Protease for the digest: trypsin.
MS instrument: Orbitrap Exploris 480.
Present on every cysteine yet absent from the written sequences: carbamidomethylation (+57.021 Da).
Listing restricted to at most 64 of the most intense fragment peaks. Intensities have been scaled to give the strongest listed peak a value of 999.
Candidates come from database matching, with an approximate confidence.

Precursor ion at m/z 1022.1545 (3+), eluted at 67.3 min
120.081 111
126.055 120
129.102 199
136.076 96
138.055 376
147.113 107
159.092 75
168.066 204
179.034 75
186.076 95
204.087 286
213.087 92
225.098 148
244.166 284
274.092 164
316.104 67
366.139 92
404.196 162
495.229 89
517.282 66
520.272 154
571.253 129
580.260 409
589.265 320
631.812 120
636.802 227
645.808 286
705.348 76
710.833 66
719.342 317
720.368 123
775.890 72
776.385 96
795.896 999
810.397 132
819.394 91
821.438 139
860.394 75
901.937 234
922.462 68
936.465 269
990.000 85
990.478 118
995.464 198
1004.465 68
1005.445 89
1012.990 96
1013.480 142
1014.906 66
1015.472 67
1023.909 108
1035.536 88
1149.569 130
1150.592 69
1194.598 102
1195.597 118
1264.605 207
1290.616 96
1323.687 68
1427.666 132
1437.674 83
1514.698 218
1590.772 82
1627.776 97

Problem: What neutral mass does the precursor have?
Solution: The calculation (m/z − 1.00728) × 3 returns 3063.442 Da.

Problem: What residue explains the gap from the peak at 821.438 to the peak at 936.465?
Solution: The peaks are 115.027 apart, matching aspartate (D) with residue mass 115.027.

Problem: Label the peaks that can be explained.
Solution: 147.113 is y(1) +K, 520.272 is y(5), 821.438 is y(8) +TSI, 936.465 is y(9) +D, 1035.536 is y(10) +V, 1149.569 is y(11) +N, 1264.605 is y(12) +D, 1427.666 is y(13) +Y, 1514.698 is y(14) +S, 1627.776 is y(15) +L, 225.098 is b(2) +HS, 495.229 is b(9)^2, 589.265 is b(11)^2 +ST, 1290.616 is b(12) +I, 645.808 is b(12)^2, 1437.674 is b(13) +F, 719.342 is b(13)^2, 775.890 is b(14)^2 +L, 819.394 is b(15)^2 +S, 1015.472 is b(18)^2 +YDN, 129.102 is y(1)-H2O, 580.260 is b(11)-H2O^2, 636.802 is b(12)-H2O^2, 710.833 is b(13)-NH3^2, 810.397 is b(15)-H2O^2, 120.081 is imm. F, 136.076 is imm. Y, 776.385 is b(14)^2+i

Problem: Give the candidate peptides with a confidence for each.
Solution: {"HSVLEGNHDSTIFLSYDNVDTSITNSAK": "confident"}

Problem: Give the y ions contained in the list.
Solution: y1, y5, y8, y9, y10, y11, y12, y13, y14 and y15.